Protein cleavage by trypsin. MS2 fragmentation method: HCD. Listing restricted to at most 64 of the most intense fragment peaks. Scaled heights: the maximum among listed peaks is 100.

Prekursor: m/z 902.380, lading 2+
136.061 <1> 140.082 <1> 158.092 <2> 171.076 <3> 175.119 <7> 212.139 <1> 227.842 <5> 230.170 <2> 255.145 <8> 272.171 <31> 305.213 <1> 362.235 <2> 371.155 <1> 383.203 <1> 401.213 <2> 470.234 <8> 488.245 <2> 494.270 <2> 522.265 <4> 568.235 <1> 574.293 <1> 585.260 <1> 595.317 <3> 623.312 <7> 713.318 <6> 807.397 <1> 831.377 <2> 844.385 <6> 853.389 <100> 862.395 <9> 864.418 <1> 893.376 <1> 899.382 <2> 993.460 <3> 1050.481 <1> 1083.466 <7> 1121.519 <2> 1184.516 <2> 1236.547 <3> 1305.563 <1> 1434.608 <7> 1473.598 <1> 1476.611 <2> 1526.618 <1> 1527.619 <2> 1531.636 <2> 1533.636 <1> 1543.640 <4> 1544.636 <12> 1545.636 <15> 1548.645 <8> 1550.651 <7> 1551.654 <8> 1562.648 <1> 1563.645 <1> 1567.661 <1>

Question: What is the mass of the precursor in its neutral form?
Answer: 1802.745 Da, found by subtracting 1.00728 from the m/z and multiplying the difference by 2.

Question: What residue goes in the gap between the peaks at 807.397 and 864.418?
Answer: A difference of 57.021 is observed; it matches glycine (G), residue mass 57.021.

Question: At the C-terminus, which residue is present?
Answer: R = arginine.

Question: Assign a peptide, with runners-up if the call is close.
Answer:
1) (+304.21)-GC(+57.02)TPSGEGADS(+79.97)EPR, probability 99%

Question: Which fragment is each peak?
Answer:
ion	m/z
y1-NH3	158.092
y1	175.119
y2-NH3	255.145
y2	272.171
cleaved tag	305.213
b1	362.235
internal-PSGE	371.155
y3-H2O	383.203
y3	401.213
y4-H3PO4	470.234
a2	494.270
b2	522.265
y5-H3PO4	585.260
a3	595.317
b3	623.312
y7-H3PO4	713.318
b5	807.397
precursor-H3PO4^2	853.389
b6	864.418
precursor-H2O^2	893.376
y9-H3PO4	899.382
b7	993.460
b8	1050.481
y11-H3PO4	1083.466
b9	1121.519
y12-H3PO4	1184.516
b10	1236.547
b11-H3PO4	1305.563
b12-H3PO4	1434.608

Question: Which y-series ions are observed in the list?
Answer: y1, y2 and y3.

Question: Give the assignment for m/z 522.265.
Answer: The ion b2 gives the peak at m/z 522.265; it corresponds to the first 2 residues (GC), charge 1+.

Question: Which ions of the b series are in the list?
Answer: b1, b2, b3, b5, b6, b7, b8, b9 and b10.